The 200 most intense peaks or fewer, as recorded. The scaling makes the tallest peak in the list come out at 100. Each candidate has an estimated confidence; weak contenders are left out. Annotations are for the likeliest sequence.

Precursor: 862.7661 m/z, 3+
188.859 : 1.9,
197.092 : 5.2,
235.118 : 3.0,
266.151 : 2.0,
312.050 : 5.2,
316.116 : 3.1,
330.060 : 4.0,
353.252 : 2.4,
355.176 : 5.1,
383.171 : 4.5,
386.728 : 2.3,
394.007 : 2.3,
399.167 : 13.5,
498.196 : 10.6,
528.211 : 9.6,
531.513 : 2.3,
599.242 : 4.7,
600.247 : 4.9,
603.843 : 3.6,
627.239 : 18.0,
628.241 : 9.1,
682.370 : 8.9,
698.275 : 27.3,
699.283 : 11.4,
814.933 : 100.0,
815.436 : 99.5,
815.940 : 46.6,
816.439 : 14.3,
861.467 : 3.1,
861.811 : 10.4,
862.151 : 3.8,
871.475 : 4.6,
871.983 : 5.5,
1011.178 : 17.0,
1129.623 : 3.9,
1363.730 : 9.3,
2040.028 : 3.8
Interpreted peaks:
y12	1363.730
y12(2+)	682.370
y15(2+)	814.933
y16(2+)	871.475
b2	197.092
b3	383.171
b4	498.196
b5	627.239
b6	698.275
a3	355.176
a5	599.242
internal PH	235.118
internal PPA	266.151
internal PWD	399.167
internal PWDE	528.211
b5 iso1	628.241
b6 iso1	699.283
y15(2+) iso1	815.436
y15(2+) iso2	815.940
y15(2+) iso3	816.439
y16(2+) iso1	871.983
Call: (fo)-APWDEAFLPPAPHWQGASQALIR
Chance of being right: 40%
Next best: none
Measured neutral mass: 2585.276 Da

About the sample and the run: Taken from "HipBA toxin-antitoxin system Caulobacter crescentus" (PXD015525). The sample under study is from Caulobacter vibrioides NA1000. Digestion protease: trypsin. The spectra come from Q Exactive, and fragmentation was by HCD.